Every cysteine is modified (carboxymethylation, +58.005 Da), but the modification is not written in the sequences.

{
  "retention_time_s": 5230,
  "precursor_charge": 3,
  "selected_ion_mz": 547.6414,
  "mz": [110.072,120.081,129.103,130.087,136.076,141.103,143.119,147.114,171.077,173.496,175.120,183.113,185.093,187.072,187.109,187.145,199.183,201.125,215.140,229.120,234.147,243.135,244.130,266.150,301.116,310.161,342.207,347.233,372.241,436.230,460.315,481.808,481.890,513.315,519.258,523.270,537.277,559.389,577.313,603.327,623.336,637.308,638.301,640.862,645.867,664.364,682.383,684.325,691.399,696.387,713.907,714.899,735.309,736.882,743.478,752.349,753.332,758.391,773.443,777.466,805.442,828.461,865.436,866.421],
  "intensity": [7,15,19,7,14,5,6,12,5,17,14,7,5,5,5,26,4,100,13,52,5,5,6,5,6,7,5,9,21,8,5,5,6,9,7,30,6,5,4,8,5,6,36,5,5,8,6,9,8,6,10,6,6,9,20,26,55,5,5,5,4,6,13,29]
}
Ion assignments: 147.114 y1+ +K; 234.147 y2+ +S; 347.233 y3+ +L; 460.315 y4+ +I; 559.389 y5+ +V; 743.478 y7+ +PS; 372.241 y7++; 713.907 y14++; 215.140 b2+ +TL; 129.103 y1-H2O+; 130.087 y1-NH3+; 187.145 a2+
Peptide call: TLPPATSTEPSVILSK (probable, 90%)
Theoretical neutral mass: 1639.9033 Da
Bonds covered: 7 of 15
Protein: Protein LYRIC (MTDH, Q86UE4)
Protein positions: 511-526
Taxon: Homo sapiens
Order not shown by the fragments: T1-L2, P3-E9, P10-S11

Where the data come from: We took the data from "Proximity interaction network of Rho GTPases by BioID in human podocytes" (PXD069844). The biological material was derived from Homo sapiens. Conditions of this sample: material: immortalized podocytes, streptavidin pulldown; treatment: BioID bait Cdc42; genotype: wild type. Protease: trypsin. The instrument used was Orbitrap Fusion.